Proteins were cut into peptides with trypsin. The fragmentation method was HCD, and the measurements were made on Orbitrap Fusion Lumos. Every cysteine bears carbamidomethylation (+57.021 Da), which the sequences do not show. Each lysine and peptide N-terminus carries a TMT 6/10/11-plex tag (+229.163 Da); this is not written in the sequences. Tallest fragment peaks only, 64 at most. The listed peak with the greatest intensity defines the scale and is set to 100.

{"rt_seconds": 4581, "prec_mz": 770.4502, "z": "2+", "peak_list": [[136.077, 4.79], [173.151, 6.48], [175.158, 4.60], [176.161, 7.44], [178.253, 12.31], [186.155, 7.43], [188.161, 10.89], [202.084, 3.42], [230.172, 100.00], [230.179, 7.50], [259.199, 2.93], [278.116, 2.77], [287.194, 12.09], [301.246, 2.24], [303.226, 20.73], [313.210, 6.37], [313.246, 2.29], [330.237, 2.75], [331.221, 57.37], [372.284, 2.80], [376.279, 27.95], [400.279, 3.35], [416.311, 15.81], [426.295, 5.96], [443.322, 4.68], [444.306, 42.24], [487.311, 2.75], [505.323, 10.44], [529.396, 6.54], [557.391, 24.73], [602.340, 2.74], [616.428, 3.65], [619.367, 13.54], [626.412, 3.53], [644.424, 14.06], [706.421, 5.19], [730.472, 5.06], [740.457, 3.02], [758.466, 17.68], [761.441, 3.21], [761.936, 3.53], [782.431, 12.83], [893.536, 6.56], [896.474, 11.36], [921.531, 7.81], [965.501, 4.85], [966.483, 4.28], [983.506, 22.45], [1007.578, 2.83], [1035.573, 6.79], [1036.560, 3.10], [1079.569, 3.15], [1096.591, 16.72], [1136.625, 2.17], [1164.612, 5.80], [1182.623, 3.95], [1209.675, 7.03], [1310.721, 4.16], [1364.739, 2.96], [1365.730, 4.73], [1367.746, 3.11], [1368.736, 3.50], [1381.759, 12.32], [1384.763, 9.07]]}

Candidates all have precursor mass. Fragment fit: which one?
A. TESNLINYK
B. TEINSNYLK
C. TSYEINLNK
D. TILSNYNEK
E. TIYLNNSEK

The answer is D, TILSNYNEK. Matched b and y ion counts: 4 for A, 4 for B, 4 for C, 16 for D and 8 for E.

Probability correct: 0.99
Peak assignments: y1 = 376.279; y2 = 505.323; y3 = 619.367; y4 = 782.431; y5 = 896.474; y6 = 983.506; y7 = 1096.591; y8 = 1209.675; b1 = 331.221; b2 = 444.306; b3 = 557.391; b4 = 644.424; b5 = 758.466; b6 = 921.531; b7 = 1035.573; b8 = 1164.612; y2-H2O = 487.311; y3-NH3 = 602.340; y6-H2O = 965.501; y6-NH3 = 966.483; y7-NH3 = 1079.569; b2-H2O = 426.295; b4-H2O = 626.412; b5-H2O = 740.457; a1 = 303.226; a2 = 416.311; a3 = 529.396; a4 = 616.428; a5 = 730.472; a6 = 893.536; a7 = 1007.578; a8 = 1136.625; precursor-H2O(2+) = 761.441; precursor-NH3(2+) = 761.936; internal SN = 202.084; internal NY = 278.116; imm(Y) = 136.077; cleaved tag = 230.172